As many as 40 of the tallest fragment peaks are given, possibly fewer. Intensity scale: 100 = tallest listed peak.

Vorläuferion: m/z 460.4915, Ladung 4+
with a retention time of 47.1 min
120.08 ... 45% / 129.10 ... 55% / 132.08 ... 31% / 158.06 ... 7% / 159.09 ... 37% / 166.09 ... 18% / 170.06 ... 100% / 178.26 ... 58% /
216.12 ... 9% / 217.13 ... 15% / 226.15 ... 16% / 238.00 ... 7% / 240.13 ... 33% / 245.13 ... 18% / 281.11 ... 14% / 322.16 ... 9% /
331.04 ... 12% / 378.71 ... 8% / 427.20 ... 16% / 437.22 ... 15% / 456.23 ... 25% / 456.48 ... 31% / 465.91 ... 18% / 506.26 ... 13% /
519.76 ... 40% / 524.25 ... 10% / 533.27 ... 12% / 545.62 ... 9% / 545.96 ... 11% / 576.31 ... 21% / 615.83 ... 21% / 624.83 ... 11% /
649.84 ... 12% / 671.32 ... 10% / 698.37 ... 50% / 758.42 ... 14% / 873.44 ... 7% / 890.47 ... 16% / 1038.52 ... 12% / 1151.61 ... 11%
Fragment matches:
* 698.37 = y12^2
* 120.08 = F immonium
* 519.76 = y9^2
* 159.09 = W immonium
* 456.48 = prec-NH3^4 M+1
* 456.23 = prec-NH3^4
* 576.31 = y10^2
* 465.91 = y12^3
* 166.09 = y1
* 245.13 = internal PF
* 427.20 = b3-NH3
* 226.15 = internal KP
* 217.13 = internal PF-CO
* 281.11 = y2
* 506.26 = y4
* 649.84 = y11^2
* 1038.52 = y9
* 1151.61 = y10
* 671.32 = b5-NH3
* 524.25 = b4-NH3
Sequence: WEKPFISSRTTPKDF [99%]
Elemental formula: C86H127N21O24
Monoisotopic mass: 1837.9363 Da
Precursor error: +0.3 ppm
Intensity explained: 49%
Bond coverage: 7 of 14
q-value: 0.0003
Taxon: Homo sapiens
Precursor neutral mass: 1837.937 Da

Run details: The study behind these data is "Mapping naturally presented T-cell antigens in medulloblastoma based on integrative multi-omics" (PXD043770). The biological material was derived from Homo sapiens. Immunopeptidomics atlas of medulloblastoma: HLA class I and class II peptides were immunoprecipitated from tumors of patients and sequenced by LC-MS/MS to find tumor-associated antigens, compared against a benign immunopeptidome database and integrated with transcriptomic and epigenetic data. Each tumor gives HLA class I and, for some, class II eluates, often with repeated injections. Sample details: material: brain tumor tissue; clinical group: medulloblastoma; extract: HLA class II immunoprecipitation (Tü39 and L243). Protease treatment was omitted before the peptides were measured. The peptide ions were fragmented by HCD; the mass spectrometer was Orbitrap Fusion Lumos.